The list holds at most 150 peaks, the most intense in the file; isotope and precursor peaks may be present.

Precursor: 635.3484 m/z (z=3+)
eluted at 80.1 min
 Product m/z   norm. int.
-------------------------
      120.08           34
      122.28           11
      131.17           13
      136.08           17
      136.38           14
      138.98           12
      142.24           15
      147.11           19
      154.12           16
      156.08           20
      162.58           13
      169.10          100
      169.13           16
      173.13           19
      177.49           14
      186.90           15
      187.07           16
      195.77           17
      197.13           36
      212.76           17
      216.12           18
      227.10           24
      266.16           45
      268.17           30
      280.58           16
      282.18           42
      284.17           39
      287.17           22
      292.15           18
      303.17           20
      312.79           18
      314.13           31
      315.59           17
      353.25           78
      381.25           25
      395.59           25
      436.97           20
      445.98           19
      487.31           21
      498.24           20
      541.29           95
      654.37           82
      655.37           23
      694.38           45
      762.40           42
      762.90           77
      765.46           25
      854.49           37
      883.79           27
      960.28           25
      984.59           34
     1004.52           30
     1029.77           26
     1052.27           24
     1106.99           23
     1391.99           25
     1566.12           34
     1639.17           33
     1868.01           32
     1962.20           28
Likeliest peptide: VPALPESVADATVLAWHK [confident, 99%]
Precursor mass error: +1.6 ppm
Matched intensity: 44%
Protein: Dihydrolipoyllysine-residue succinyltransferase component of 2-oxoglutarate dehydrogenase complex (THSYN_28435, A0A2K8UFZ1)
Species: Candidatus Thiodictyon
Order not shown by the fragments: V1-P2, P5-S7, V8-A11, T12-V13, A15-W16
Peak assignments:
ion	m/z
y1	147.11
a2	169.13
b2	197.13
y2-H2O	266.16
b3	268.17
internal PAL	282.18
y2	284.17
internal PES	314.13
a4	353.25
b4	381.25
y4	541.29
y5	654.37
y5 13C	655.37
b7	694.38
y14++	762.40
y14++ 13C	762.90
y7	854.49

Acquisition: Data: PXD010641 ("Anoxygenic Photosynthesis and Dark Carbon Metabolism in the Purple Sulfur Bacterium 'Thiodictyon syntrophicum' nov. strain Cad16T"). organism=Candidatus Thiodictyon syntrophicum str. Cad16. The sample: strain: Cad16T; genome: GCA_002813775.1; material: cells from in situ dialysis bag culture; medium: autotrophic Pfennig's medium II; setting: Lake Cadagno chemocline, in situ. Proteins were proteolysed with trypsin. Acquisition: HCD on Q Exactive.